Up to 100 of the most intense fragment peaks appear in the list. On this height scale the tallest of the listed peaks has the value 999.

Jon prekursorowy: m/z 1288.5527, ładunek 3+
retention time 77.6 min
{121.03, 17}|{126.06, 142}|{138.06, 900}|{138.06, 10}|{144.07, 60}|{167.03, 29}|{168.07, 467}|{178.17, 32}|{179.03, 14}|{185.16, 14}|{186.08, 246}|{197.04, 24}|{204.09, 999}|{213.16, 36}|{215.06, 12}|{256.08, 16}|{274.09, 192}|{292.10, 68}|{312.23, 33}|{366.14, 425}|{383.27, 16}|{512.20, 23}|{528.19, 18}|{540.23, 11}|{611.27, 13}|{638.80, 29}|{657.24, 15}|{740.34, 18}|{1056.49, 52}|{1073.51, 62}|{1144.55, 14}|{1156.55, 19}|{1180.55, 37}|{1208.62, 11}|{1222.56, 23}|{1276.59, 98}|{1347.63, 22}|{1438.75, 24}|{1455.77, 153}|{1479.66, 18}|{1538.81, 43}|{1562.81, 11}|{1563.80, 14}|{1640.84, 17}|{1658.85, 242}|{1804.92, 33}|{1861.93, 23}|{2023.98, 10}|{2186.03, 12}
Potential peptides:
#1 VLVAPPSEEANTTK carrying about 2408 Da of N-glycan of unsettled composition (0.90)
Neutral mass: 3862.636 Da
Peak identities: 1073.51 [y10]; 1144.55 [y11]; 213.16 [b2]; 312.23 [b3]; 383.27 [b4]; 1208.62 [b12]; 1056.49 [y10-17]; 185.16 [a2]; 138.06 [ox HexNAc fragment]; 144.07 [ox HexNAc fragment]; 168.07 [ox HexNAc-2H2O]; 186.08 [ox HexNAc-H2O]; 204.09 [ox HexNAc]; 274.09 [ox NeuAc-H2O]; 292.10 [ox NeuAc]; 366.14 [ox HexHexNAc]; 528.19 [ox Hex2HexNAc]; 657.24 [ox HexHexNAcNeuAc]; 1455.77 [Y0]; 1658.85 [Y1]; 1861.93 [Y2]; 2023.98 [Y3]; 2186.03 [Y4]; 540.23 [internal PPSEE]; 611.27 [internal PPSEEA]

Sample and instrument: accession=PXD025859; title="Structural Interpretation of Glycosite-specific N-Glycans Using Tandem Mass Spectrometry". Sample conditions: organism: Mus musculus; material: brain; treatment: untreated; extract: C18 desalting, MAX then HILIC glycopeptide enrichment. Protease for the digest: trypsin. Spectra were recorded on Orbitrap Fusion Lumos using HCD fragmentation.